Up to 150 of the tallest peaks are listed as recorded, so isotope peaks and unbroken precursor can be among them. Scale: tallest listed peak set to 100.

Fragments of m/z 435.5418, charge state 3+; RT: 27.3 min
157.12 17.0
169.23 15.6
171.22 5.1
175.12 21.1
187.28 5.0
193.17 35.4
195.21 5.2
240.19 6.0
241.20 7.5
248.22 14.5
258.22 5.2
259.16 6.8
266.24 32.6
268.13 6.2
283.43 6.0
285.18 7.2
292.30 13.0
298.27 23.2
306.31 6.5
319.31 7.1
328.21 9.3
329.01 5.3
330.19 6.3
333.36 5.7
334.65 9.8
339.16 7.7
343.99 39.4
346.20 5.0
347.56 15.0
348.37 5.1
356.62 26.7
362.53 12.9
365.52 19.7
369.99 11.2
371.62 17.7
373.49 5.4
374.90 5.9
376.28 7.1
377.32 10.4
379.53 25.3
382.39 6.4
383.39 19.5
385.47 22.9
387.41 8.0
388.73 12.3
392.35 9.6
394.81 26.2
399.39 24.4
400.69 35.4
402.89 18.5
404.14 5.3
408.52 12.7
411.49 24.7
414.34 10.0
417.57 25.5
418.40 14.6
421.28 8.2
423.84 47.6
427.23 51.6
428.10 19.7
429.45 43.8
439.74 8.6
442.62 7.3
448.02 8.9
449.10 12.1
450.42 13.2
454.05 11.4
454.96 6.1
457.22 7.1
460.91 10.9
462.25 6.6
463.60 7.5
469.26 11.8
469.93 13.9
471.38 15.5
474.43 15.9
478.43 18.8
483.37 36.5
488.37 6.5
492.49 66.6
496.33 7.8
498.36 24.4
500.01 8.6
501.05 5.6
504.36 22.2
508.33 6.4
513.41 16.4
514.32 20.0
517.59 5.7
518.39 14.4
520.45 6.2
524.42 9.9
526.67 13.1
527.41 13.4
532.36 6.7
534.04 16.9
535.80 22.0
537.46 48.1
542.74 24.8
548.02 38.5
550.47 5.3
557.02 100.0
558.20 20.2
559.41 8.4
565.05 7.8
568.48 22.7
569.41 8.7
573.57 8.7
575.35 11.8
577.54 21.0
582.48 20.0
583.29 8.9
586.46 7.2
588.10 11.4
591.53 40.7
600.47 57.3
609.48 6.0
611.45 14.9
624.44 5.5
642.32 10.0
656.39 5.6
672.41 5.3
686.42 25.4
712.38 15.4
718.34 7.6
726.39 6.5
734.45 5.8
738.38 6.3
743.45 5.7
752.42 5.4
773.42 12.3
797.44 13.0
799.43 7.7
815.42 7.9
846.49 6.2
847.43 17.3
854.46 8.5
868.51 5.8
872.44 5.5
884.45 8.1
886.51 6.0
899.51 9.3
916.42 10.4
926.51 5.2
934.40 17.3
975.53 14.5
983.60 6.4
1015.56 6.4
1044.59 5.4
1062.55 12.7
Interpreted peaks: [(193.17, "y2"), (248.22, "b2-H2O"), (266.24, "b2"), (343.99, "b5²⁺"), (392.35, "b6²⁺"), (400.69, "b10³⁺"), (429.45, "b3"), (483.37, "b8-H2O²⁺"), (492.49, "b8²⁺"), (520.45, "y9²⁺"), (548.02, "b9-H2O²⁺"), (557.02, "b9²⁺"), (591.53, "b10-H2O²⁺"), (600.47, "b10²⁺"), (686.42, "b5"), (854.46, "b7"), (983.60, "b8")]
Matches:
- HKYEKPAEESS | 0.99
Modifications: none; Molecular formula: C56H85N15O21; Monoisotopic mass: 1303.6044 Da; Precursor error: -0.7 ppm; Bonds covered: 8 of 10; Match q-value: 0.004; Stretches of unproven order: H1-K2, E4-K5

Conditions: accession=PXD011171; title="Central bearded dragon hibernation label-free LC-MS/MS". The specimen is from Pogona vitticeps. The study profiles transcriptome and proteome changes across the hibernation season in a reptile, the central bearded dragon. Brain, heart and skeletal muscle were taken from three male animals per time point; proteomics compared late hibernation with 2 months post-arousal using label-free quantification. Digestion of the proteins employed trypsin. Instrument | Orbitrap Fusion Lumos. Fragment tolerance: 0.5 m/z.